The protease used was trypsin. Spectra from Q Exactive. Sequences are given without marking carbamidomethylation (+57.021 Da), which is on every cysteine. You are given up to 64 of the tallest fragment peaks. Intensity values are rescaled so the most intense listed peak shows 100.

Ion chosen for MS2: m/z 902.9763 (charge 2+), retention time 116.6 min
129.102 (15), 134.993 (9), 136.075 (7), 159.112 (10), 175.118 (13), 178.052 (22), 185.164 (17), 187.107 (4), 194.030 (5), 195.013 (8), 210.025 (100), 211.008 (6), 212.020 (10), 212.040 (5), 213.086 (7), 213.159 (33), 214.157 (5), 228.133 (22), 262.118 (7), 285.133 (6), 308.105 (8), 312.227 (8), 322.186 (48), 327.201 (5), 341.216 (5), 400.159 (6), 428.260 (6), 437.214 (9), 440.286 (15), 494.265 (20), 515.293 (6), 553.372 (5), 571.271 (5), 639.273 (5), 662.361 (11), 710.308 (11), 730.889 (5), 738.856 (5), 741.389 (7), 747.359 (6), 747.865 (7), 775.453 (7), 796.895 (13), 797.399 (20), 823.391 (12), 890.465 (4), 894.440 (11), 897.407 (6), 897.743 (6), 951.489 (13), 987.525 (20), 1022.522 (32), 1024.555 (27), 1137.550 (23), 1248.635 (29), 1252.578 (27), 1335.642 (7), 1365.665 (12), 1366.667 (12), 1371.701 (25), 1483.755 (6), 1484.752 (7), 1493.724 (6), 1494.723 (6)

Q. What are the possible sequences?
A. LVVQIDN(deam)AKLASDDFR, secure

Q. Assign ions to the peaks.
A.
ion	m/z
y1	175.118
a2	185.164
b2	213.159
b3	312.227
y2	322.186
internal VVQ	327.201
internal VQI	341.216
y3	437.214
b4	440.286
b5	553.372
y5	639.273
y6	710.308
y13-NH3^2	738.856
y13^2	747.359
y13^2 13C	747.865
y14^2	796.895
y14^2 13C	797.399
y7	823.391
y8	951.489
y9	1022.522
y10	1137.550
y11	1252.578
y12	1365.665
y12 13C	1366.667
b14	1483.755
b14 13C	1484.752
y13	1493.724
y13 13C	1494.723

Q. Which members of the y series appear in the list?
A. y1, y2, y3, y5, y6, y7, y8, y9, y10, y11, y12, y13 and y14.

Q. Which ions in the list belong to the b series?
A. b2, b3, b4, b5 and b14.